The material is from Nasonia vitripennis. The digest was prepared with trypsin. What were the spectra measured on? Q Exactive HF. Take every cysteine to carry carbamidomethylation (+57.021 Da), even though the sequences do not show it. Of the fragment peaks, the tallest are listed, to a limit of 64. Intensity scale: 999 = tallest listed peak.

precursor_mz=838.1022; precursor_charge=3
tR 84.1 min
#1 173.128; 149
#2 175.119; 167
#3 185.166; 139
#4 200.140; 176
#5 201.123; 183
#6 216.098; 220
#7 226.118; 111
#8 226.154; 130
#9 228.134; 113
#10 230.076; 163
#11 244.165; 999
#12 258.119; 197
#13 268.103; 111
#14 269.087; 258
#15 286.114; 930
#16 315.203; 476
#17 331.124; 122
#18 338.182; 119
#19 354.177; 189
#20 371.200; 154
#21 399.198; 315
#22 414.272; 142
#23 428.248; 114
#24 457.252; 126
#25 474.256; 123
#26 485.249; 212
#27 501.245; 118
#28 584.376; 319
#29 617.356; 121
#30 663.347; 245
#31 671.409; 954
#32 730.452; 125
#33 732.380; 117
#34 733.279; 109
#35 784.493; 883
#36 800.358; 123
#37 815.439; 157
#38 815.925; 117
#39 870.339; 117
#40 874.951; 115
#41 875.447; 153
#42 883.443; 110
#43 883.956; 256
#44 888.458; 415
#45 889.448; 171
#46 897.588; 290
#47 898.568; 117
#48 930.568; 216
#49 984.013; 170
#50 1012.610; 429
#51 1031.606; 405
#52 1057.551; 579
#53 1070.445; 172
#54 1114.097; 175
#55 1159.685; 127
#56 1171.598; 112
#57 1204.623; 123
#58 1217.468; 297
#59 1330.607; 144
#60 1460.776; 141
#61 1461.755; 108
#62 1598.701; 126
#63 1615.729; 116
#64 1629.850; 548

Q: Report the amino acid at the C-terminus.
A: The residue is lysine (K).

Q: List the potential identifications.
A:
  NGNIFTVHPDGNSFDILSGLVAPK (confidence 99%)

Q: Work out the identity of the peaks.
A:
- internal-TV-CO, 173.13
- internal-NI-CO, 200.14
- internal-TV, 201.12
- y2-H2O, 226.15
- internal-NI, 228.13
- y2, 244.17
- a3, 258.12
- b3-H2O, 268.10
- b3-NH3, 269.09
- b3, 286.11
- y3, 315.20
- internal-TVH, 338.18
- b4, 399.20
- y4, 414.27
- internal-FTVH, 485.25
- y6, 584.38
- y7, 671.41
- y8, 784.49
- y16²⁺, 815.44
- y17-H2O²⁺, 874.95
- y17-NH3²⁺, 875.45
- b8, 883.44
- y17²⁺, 883.96
- y9, 897.59
- y19²⁺, 984.01
- y10, 1012.61
- y20²⁺, 1057.55
- y21²⁺, 1114.10
- y11, 1159.69
- b15-NH3, 1598.70
- b15, 1615.73
- y16, 1629.85

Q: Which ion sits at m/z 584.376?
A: The peak at m/z 584.376 comes from y6, that is, the last 6 residues (GLVAPK), charge 1+.

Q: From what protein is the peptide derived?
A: BPL/LPL catalytic domain-containing protein (A0A7M7G5Q3), residues 971 to 994.

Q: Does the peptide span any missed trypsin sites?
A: None.

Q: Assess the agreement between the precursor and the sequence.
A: From the calculated m/z, 838.0992, an error of +3.6 ppm follows.